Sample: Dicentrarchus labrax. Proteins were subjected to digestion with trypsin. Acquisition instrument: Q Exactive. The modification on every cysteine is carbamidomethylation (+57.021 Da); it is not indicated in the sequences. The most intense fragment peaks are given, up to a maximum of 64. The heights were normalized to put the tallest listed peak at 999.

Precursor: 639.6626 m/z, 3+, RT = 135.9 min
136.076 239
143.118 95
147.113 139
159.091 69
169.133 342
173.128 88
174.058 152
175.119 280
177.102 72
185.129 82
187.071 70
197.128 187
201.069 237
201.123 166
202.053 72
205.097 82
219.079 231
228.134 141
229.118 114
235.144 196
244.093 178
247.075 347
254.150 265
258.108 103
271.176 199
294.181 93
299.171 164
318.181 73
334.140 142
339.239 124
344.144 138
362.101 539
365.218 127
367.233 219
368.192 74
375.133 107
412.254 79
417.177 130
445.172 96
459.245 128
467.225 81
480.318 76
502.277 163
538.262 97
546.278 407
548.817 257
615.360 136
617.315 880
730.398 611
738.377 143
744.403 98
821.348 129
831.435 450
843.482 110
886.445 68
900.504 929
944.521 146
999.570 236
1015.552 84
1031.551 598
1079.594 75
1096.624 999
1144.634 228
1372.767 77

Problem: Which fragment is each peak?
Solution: 175.119 = y1; 459.245 = y3; 546.278 = y4; 617.315 = y5; 730.398 = y6; 843.482 = y7; 900.504 = y8; 999.570 = y9; 1096.624 = y10; 548.817 = y10^2; 247.075 = b2; 375.133 = b3; 821.348 = b7; 1079.594 = y10-NH3; 219.079 = a2; 169.133 = internal PV-CO; 177.102 = internal GF-CO; 185.129 = internal IA; 187.071 = internal EG; 197.128 = internal PV; 205.097 = internal GF; 244.093 = internal DQ; 254.150 = internal PVG; 258.108 = internal QE; 318.181 = internal GFL; 334.140 = internal EGF; 367.233 = internal LPVG; 480.318 = internal PVGLI

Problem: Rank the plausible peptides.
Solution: MDQEGFLPVGLIASFHR
Confidence: 99%
Alternative assignments: none in contention

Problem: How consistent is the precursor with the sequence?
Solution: The m/z calculates to 639.6611, so the error is +2.4 ppm.